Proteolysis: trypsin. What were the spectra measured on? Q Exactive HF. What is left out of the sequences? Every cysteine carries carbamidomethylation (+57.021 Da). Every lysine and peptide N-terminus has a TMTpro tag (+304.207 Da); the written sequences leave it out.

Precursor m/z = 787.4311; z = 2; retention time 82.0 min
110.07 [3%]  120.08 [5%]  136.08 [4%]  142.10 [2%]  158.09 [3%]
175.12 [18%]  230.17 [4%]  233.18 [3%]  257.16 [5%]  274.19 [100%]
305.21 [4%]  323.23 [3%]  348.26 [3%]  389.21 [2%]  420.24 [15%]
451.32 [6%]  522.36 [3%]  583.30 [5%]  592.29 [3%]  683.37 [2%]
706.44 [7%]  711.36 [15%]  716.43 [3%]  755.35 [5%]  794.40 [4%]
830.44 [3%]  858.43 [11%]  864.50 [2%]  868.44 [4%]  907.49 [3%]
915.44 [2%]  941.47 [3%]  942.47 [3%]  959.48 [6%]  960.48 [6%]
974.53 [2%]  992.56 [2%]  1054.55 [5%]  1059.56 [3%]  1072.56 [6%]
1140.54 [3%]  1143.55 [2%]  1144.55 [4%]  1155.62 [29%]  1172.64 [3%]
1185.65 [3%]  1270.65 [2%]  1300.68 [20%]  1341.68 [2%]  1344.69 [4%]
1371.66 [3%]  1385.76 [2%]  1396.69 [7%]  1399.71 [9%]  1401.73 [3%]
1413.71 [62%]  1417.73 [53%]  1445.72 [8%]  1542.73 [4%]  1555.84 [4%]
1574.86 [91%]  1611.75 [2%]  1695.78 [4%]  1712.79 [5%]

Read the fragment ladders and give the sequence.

For the precursor at m/z 787.4311 in charge state 2+, the neutral mass is 1572.848 Da.

y ladder from the C-terminus, baseline water + proton = 19.018:
y1 175.12: +156.10 = R
y2 274.19: +99.07 = V
y3 389.21: +115.02 = D
y? 716.43: +327.22 = an open gap
Final y -> MH+: 857.42 = an open gap

b series | from N-terminus | start H+ (1.007):
b1 420.24: +419.23 = D with the terminal +304.21
b2 583.30: +163.06 = Y
b3 711.36: +128.06 = Q
b4 858.43: +147.07 = F
b5 959.48: +101.05 = T
b6 1072.56: +113.08 = L/I
b7 1185.65: +113.09 = L/I
b8 1300.68: +115.03 = D
Step from the last b ion to MH+ less water: 255.16 = maybe R + V; order not shown

The peptide matched here is DYQFTILDVR; its mass is calculated as 1572.847 Da. The steps do not tell L from I, so the letters chosen there are not shown by the ladders.

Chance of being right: 0.99
Matched peaks: 120.08 = imm F, 136.08 = imm Y, 158.09 = y1-NH3, 175.12 = y1, 257.16 = y2-NH3, 274.19 = y2, 305.21 = intact tag, 389.21 = y3, 420.24 = b1, 583.30 = b2, 683.37 = a3, 711.36 = b3, 716.43 = y6, 830.44 = a4, 858.43 = b4, 941.47 = b5-H2O, 942.47 = b5-H2O 13C, 959.48 = b5, 960.48 = b5 13C, 974.53 = y8-NH3, 1054.55 = b6-H2O, 1072.56 = b6, 1185.65 = b7, 1300.68 = b8